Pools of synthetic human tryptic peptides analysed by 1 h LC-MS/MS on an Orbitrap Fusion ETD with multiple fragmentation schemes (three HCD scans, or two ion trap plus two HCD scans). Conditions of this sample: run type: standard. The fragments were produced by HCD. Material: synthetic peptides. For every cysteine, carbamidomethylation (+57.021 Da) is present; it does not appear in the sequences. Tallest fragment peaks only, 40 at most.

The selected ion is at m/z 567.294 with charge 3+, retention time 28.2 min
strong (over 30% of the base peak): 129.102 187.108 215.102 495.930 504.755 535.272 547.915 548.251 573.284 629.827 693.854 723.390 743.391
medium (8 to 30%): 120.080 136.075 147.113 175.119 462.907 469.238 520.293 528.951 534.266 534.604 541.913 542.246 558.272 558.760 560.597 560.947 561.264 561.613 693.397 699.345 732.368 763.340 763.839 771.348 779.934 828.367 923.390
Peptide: DVVQLHAPRYQSMR
Confidence: 99%
Modifications: none | Chemical formula: C73H118N24O21S | Monoisotopic mass: 1698.8624 Da | Share of listed intensity explained: 47% | Backbone bonds with an ion: 8 of 13
Labelled peaks: Imm-Y = 136.075, y1 = 175.119, a2 = 187.108, b2 = 215.102, y11^3 = 462.907, y7^2 = 469.238, y12^3 = 495.930, y8^2 = 504.755, y13^3 = 528.951, precursor-NH3^3 = 561.613, y9^2 = 573.284, y10^2 = 629.827, y11^2 = 693.854, y12^2 = 743.391